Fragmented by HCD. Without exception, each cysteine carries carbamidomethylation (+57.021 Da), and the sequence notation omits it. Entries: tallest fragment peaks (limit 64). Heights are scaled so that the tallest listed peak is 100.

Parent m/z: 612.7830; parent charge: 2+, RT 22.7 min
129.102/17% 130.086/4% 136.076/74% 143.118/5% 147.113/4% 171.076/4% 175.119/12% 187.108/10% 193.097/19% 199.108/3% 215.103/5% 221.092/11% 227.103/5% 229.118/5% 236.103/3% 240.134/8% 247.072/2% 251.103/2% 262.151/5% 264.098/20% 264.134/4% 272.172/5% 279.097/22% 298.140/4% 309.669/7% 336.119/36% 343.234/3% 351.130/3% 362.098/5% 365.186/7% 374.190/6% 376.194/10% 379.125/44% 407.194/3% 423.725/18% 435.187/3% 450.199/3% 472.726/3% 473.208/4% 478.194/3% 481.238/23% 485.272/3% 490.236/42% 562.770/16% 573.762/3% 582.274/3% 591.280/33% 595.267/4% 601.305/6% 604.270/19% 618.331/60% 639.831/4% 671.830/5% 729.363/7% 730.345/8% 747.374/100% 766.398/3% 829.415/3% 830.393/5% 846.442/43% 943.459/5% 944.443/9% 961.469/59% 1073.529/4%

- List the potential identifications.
  [Carbamyl]-GYDVEKNNSR (prob. 99%)

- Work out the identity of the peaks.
  y6 = 747.374, immonium Y = 136.076, y5 = 618.331, y8 = 961.469, b3 = 379.125, y7 = 846.442, y4 = 490.236, y8++ = 481.238, YD internal = 279.097, b2 = 264.098, precursor-NH3++ = 604.270, y7++ = 423.725, y9++ = 562.770, y1 = 175.119, y3 = 376.194, DV-CO internal = 187.108, y8-NH3 = 944.443, y6-NH3 = 730.345, y5++ = 309.669, y6-H2O = 729.363, y6-H2O++ = 365.186, y5-NH3 = 601.305, y6++ = 374.190, y8-H2O = 943.459, DV internal = 215.103, VE internal = 229.118, y2 = 262.151, y4-NH3 = 473.208, a3 = 351.130, y8-NH3++ = 472.726, b4 = 478.194, y7-NH3 = 829.415, a4 = 450.199, a2 = 236.103, YD-CO internal = 251.103

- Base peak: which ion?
  m/z 747.374 represents y6, namely the last 6 residues (EKNNSR), charge 1+.